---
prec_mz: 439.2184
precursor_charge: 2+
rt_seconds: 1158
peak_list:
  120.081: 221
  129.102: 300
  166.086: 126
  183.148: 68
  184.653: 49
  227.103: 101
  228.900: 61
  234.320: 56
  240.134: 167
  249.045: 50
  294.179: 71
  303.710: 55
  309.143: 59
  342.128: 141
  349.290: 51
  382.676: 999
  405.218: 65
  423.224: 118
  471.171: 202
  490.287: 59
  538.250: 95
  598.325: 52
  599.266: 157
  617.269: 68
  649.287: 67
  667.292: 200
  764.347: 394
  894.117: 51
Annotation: {"imm. F": 120.08, "y1": 166.09, "a2": 183.15, "int(PE)": 227.10, "y2": 294.18, "int(PED)": 342.13, "y6 2+": 382.68, "y3": 423.22, "int(PEDE)": 471.17, "y4": 538.25, "int(PEDEK)": 599.27, "y5-H2O": 649.29, "y5": 667.29, "y6": 764.35}
Proposed peptide: LPEDEKF (confidence 99%)
Modifications: none
Elemental formula: C40H60N8O14
Monoisotopic mass: 876.4229 Da
Matched intensity: 72%
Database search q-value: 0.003
Neutral mass: 876.422 Da
Cleavage: one end was not made by the enzyme
Residues whose order the peaks leave open: none

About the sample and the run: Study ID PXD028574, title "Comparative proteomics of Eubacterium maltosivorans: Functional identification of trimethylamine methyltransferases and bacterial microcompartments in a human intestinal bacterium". The sample was taken from Eubacterium maltosivorans. Cleaved with trypsin. MS instrument: Orbitrap Exploris 480 | fragmentation: HCD.